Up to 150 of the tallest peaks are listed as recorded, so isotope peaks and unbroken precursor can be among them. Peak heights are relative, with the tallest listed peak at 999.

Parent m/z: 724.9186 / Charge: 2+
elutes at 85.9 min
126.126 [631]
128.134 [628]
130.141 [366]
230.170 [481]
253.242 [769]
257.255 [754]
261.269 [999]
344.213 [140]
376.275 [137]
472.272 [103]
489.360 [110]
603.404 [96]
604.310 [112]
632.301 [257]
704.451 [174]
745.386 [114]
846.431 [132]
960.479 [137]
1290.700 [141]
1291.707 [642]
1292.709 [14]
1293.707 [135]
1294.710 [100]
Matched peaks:
  126.126 reporter
  128.134 reporter
  230.170 whole tag
  130.141 reporter
  632.301 b3
  704.451 y4
  344.213 b1
  960.479 b6
  376.275 y1
  846.431 b5
  745.386 b4
  604.310 a3
  489.360 y2
  472.272 b2
  603.404 y3
Rank 1: [TMT6plex]-NQC[Carbamidomethyl]ITNLK[TMT6plex]
ID confidence: almost certain, 99%
Alternative assignments: nothing close
Calculated monoisotopic mass: 1447.8223 Da; Error: +0.3 ppm; Intensity explained: 50%; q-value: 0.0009

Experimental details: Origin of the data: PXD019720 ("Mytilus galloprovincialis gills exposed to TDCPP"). Source species: Mytilus galloprovincialis. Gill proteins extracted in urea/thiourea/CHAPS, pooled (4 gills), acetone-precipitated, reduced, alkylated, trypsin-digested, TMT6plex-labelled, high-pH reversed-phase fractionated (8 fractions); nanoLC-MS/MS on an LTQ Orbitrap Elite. Sample conditions: run type: fraction series; material: gills; mixed conditions: control, solvent control (acetone) and TDCPP 10 µg/L at 7 and 28 days; extract: high pH reversed-phase peptide fraction; fraction: fraction 6. The digestion used trypsin. These spectra were measured on LTQ Orbitrap Elite.